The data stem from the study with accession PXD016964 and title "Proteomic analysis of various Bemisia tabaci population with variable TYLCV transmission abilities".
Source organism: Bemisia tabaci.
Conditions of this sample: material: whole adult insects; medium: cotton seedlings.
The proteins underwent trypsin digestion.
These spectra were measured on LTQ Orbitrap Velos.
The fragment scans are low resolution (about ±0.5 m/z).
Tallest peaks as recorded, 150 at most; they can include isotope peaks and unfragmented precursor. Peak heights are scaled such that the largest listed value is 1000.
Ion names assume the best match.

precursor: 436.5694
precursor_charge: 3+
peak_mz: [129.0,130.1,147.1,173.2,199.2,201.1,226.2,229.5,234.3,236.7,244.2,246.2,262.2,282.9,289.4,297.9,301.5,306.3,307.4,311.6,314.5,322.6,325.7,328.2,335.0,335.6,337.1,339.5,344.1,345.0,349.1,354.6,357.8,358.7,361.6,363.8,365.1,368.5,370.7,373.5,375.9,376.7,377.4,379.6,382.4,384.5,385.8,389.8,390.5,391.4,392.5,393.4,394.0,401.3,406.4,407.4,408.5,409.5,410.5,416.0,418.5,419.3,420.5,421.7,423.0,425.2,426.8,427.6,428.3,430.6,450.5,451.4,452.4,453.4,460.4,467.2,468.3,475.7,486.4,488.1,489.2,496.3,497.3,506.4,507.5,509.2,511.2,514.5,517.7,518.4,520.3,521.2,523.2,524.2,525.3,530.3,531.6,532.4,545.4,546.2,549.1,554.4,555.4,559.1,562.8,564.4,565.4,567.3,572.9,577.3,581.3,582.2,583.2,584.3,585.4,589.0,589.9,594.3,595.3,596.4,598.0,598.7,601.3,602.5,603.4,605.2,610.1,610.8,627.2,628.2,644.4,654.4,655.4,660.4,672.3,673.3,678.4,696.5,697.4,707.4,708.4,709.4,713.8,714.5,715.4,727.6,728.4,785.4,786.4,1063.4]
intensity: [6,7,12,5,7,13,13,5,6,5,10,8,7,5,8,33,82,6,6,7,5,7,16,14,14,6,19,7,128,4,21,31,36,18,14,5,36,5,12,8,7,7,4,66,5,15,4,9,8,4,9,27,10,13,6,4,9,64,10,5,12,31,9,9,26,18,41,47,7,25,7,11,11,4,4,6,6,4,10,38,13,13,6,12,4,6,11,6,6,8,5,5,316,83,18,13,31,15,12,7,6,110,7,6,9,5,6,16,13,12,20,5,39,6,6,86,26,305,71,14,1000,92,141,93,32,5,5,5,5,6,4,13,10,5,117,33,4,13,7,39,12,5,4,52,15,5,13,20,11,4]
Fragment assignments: 523.2 = y4, 594.3 = y5 +A, 297.9 = y5++, 707.4 = y6 +L, 554.4 = y9++ +RED, 598.0 = y10++ +S, 601.3 = b5, 301.5 = b5++, 714.5 = b6 +L, 357.8 = b6++, 785.4 = b7 +A, 531.6 = b9++ +NY, 589.0 = y10-H2O++, 583.2 = b5-H2O, 430.6 = precursor-H2O+++, 524.2 = y4 isotope, 584.3 = b5-H2O isotope, 595.3 = y5 isotope, 708.4 = y6 isotope, 715.4 = b6 isotope, 786.4 = b7 isotope
Sequence: ISREDLANYVK - almost certain, 99%
Elemental formula: C57H94N16O19
Calculated monoisotopic mass: 1306.6881 Da
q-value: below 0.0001
From protein: Mitochondrial-processing peptidase subunit beta (BEMITA_LOCUS2702, A0A9P0C9D3)
Organism: Bemisia tabaci
Measured neutral mass: 1306.686 Da